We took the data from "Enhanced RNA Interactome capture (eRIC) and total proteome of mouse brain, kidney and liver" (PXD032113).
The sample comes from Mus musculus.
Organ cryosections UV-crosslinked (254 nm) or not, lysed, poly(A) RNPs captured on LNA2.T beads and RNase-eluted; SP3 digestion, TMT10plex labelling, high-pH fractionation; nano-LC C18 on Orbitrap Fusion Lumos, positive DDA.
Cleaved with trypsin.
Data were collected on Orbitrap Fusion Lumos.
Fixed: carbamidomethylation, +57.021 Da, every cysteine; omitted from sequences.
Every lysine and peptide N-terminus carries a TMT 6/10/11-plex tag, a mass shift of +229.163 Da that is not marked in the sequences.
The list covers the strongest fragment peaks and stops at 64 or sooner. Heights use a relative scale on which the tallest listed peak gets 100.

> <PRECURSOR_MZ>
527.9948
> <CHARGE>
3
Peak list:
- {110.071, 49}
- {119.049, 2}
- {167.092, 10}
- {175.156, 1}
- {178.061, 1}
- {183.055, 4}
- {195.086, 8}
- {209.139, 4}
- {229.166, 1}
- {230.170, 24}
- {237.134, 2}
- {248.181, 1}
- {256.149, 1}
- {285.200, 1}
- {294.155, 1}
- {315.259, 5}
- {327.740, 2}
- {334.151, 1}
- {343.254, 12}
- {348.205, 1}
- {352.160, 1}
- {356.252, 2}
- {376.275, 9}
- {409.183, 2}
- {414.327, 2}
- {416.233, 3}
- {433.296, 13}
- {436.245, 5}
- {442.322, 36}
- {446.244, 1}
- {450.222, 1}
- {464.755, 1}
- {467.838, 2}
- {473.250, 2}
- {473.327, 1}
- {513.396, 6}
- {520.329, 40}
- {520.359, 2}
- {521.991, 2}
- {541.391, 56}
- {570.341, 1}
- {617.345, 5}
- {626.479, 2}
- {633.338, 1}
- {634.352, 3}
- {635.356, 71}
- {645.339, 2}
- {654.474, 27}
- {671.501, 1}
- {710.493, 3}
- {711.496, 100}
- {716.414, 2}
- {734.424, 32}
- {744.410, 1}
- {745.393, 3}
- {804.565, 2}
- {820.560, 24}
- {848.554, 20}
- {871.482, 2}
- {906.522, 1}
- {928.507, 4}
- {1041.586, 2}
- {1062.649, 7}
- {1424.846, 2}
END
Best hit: VLVLGHGVSDK (0.75)
Precursor neutral mass: 1580.963 Da
Ions assigned:
711.496	b5
541.391	b3
110.071	H immonium
442.322	b2
734.424	y5
654.474	b4
820.560	a6
230.170	whole tag
848.554	b6
167.092	internal-GH-CO
376.275	y1
195.086	internal-GH
513.396	a3
436.245	y6++
928.507	y7
716.414	y5-H2O
626.479	a4
521.991	precursor-H2O+++
414.327	a2
1041.586	y8
871.482	y6
464.755	y7++
294.155	internal-HGV